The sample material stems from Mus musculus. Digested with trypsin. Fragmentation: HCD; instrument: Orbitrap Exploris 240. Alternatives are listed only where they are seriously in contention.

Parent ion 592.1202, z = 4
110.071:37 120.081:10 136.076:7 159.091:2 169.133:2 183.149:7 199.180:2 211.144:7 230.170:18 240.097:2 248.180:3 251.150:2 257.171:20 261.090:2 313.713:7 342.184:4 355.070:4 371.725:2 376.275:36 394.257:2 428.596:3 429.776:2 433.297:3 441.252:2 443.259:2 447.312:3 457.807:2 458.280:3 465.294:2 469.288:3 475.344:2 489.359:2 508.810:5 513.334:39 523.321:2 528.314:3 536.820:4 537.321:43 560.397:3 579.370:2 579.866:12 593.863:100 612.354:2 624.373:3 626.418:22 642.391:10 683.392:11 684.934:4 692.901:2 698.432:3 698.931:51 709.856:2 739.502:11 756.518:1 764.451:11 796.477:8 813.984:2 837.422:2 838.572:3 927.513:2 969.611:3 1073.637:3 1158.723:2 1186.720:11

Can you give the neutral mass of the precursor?
2364.452 Da, from (m/z − 1.00728) × 4.

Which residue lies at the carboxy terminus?
K = lysine.

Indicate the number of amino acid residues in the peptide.
Residues: 16.

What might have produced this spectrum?
[+229.1629]-K[+229.1629]EAAASGLPLMVIIHK[+229.1629] (near certain, 99%)

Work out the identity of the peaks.
Imm-H: 110.07
internal LP-CO: 183.15
internal LP: 211.14
intact tag: 230.17
internal IH: 251.15
y2++: 257.17
y3++: 313.71
internal PLM: 342.18
y1: 376.28
b3++: 394.26
b4++: 429.78
internal PLMV: 441.25
b5++: 465.29
b6++: 508.81
y2: 513.33
b7-H2O++: 528.31
b7++: 537.32
b8++: 593.86
y3: 626.42
b9++: 642.39
b10++: 698.93
y4: 739.50
b11++: 764.45
b12++: 813.98
y5: 838.57
y6: 969.61
b7: 1073.64
a8: 1158.72
b8: 1186.72